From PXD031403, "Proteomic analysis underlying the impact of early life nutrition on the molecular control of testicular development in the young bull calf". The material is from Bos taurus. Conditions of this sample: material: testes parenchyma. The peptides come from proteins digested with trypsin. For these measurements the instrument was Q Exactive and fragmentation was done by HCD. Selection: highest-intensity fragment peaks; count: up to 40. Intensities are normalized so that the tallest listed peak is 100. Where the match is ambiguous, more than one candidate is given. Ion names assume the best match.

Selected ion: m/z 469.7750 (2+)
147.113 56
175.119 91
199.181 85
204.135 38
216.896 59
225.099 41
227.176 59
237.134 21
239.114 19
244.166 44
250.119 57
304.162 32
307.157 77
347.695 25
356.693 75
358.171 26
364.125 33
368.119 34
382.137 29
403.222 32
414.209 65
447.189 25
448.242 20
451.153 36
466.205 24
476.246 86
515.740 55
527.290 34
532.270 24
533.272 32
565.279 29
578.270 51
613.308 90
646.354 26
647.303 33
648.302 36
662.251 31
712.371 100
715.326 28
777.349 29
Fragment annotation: 712.371 = y6 | 175.119 = y1 | 613.308 = y5 | 476.246 = y4 | 199.181 = a2 | 307.157 = y5++ | 356.693 = y6++ | 227.176 = b2
Proposed peptides: {"LIVHSVDR": "95%"}
PTMs: none
Molecular formula: C41H71N13O12
Calculated mass: 937.5345 Da
Cleavages seen: 4 of 7
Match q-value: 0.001
Protein's organism: Bos taurus
Precursor neutral mass: 937.535 Da